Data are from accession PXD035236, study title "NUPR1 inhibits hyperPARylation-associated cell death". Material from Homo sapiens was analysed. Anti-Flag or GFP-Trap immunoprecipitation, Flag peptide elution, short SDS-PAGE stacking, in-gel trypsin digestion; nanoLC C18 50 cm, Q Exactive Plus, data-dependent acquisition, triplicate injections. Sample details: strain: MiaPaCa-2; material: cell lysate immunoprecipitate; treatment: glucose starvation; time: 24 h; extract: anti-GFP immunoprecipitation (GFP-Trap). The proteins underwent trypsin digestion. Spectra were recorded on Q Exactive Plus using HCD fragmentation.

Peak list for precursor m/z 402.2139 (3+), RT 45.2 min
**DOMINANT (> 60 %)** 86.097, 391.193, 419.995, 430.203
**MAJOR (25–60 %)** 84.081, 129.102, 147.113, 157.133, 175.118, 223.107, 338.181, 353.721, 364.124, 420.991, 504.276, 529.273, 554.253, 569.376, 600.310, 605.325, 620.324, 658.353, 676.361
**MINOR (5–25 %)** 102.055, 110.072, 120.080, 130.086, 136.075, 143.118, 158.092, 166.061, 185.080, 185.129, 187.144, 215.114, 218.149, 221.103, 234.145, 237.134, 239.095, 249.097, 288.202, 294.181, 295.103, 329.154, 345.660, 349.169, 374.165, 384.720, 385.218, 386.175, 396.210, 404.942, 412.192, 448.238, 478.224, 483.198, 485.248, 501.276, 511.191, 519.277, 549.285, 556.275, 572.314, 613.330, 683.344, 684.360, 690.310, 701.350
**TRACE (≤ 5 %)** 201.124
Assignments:
175.118: y1+
391.193: y3+
504.276: y4+
605.325: y5+
676.361: y6+
329.154: b3+
430.203: b4+
529.273: b5+
600.310: b6+
701.350: b7+
158.092: y1-NH3+
374.165: y3-NH3+
658.353: y6-H2O+
412.192: b4-H2O+
683.344: b7-H2O+
501.276: a5+
572.314: a6+
396.210: precursor-H2O+++
86.097: L/I immonium
102.055: E immonium
Match: RGDTVATLSER
P(correct): 0.99
Mods: none
Matched intensity: 38%
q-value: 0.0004
Taxon: Homo sapiens
Measured neutral mass: 1203.620 Da
Order taken from the database: R1-D3, S9-E10